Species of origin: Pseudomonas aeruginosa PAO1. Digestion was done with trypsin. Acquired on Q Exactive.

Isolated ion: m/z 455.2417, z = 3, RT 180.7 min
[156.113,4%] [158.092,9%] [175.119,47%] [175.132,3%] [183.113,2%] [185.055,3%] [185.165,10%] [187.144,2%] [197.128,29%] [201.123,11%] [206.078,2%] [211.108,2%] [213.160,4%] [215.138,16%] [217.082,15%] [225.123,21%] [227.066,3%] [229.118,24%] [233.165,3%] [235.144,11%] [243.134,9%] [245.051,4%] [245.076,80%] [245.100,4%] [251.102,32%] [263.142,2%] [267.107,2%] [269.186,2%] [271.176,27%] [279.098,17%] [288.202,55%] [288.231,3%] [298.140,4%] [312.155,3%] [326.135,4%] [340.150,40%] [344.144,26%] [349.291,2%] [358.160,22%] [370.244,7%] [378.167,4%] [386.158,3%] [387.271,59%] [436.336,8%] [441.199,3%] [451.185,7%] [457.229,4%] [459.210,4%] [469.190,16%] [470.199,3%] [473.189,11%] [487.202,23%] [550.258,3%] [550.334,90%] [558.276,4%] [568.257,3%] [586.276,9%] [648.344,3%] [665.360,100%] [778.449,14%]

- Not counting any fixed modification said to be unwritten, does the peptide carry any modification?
  No.

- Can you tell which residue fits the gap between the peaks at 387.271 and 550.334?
  The spacing comes out at 163.063. That corresponds to tyrosine (Y), residue mass 163.063.

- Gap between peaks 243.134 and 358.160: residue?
  Measured gap 115.026 versus residue mass 115.027: a match to aspartate (D).

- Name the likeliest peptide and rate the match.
  ELDEVIDYVLR
Conf.: 99%

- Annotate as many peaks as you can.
  y1-NH3 158.092; y1 175.119; internal-VI-CO 185.165; internal-LD-CO 201.123; internal-VI 213.160; a2 215.138; internal-DE-CO 217.082; b2-H2O 225.123; internal-DE-H2O 227.066; internal-LD 229.118; b2 243.134; internal-DE 245.076; internal-DY-CO 251.102; y2-NH3 271.176; internal-DY 279.098; y2 288.202; internal-DEV-H2O 326.135; b3-H2O 340.150; internal-DEV 344.144; b3 358.160; y3-NH3 370.244; internal-DYV 378.167; y3 387.271; internal-LDEV 457.229; a4 459.210; b4-H2O 469.190; b4 487.202; y4 550.334; a5 558.276; b5-H2O 568.257; b5 586.276; y5 665.360; y6 778.449